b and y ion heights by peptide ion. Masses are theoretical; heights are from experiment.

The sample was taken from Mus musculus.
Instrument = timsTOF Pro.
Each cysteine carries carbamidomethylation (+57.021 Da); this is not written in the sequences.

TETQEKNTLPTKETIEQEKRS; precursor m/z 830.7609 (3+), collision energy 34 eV
390.246 : 2110 [y3]
589.246 : 4953 [b5]
723.383 : 9999 [y12++]
830.449 : 2477 [y14++]
831.384 : 6054 [b7]
889.474 : 1835 [y7]
932.432 : 7245 [b8]
951.518 : 3669 [y16++]
990.521 : 2293 [y8]
1045.516 : 6147 [b9]

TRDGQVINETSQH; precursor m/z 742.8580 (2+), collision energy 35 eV
373.183 : 6987 [b3]
430.204 : 3977 [b4]
472.215 : 9999 [y4]
558.263 : 8070 [b5]
601.258 : 4577 [y5]
657.331 : 5058 [b6]
715.301 : 7226 [y6]
770.416 : 4819 [b7]
828.385 : 4338 [y7]
884.458 : 7109 [b8]
1013.501 : 3493 [b9]

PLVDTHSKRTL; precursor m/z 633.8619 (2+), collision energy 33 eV
310.213 : 2156 [b3]
389.251 : 6835 [y3]
425.239 : 2981 [b4]
517.346 : 4174 [y4]
526.287 : 2202 [b5]
604.378 : 6240 [y5]
663.346 : 4221 [b6]
741.437 : 5229 [y6]
750.378 : 1881 [b7]
842.484 : 5781 [y7]
878.473 : 2661 [b8]
957.511 : 4677 [y8]
1056.580 : 9999 [y9]

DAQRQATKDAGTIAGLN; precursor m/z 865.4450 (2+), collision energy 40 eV
374.203 : 6264 [y4]
471.231 : 9999 [b4]
487.287 : 4748 [y5]
599.290 : 2221 [b5]
645.357 : 9799 [y7]
670.327 : 5151 [b6]
716.394 : 5961 [y8]
771.374 : 6464 [b7]
831.421 : 4243 [y9]
899.469 : 4646 [b8]
959.516 : 5048 [y10]
1014.496 : 3635 [b9]
1060.563 : 1010 [y11]
1085.533 : 2727 [b10]

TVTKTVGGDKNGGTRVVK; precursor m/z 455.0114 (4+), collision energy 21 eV
330.214 : 3352 [y6++]
358.724 : 6118 [y7++]
415.746 : 2646 [y8++]
479.793 : 3293 [y9++]
537.307 : 3823 [y10++]
565.817 : 3235 [y11++]
594.328 : 9999 [y12++]
602.398 : 2588 [y5]
630.382 : 1999 [b6]
643.862 : 3000 [y13++]
659.420 : 1235 [y6]
694.386 : 3823 [y14++]
716.441 : 3647 [y7]
758.434 : 3589 [y15++]
786.429 : 4057 [b16++]
808.958 : 5825 [y16++]
830.484 : 1588 [y8]
859.452 : 2646 [b9]
958.579 : 1824 [y9]

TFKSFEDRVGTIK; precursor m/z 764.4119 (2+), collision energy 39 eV
377.218 : 2778 [b3]
418.266 : 4887 [y4]
464.250 : 9999 [b4]
517.334 : 5888 [y5]
611.319 : 5668 [b5]
673.436 : 2110 [y6]
740.361 : 9330 [b6]
788.462 : 5668 [y7]
855.388 : 4665 [b7]
917.505 : 8886 [y8]
1011.489 : 4443 [b8]
1064.573 : 3332 [y9]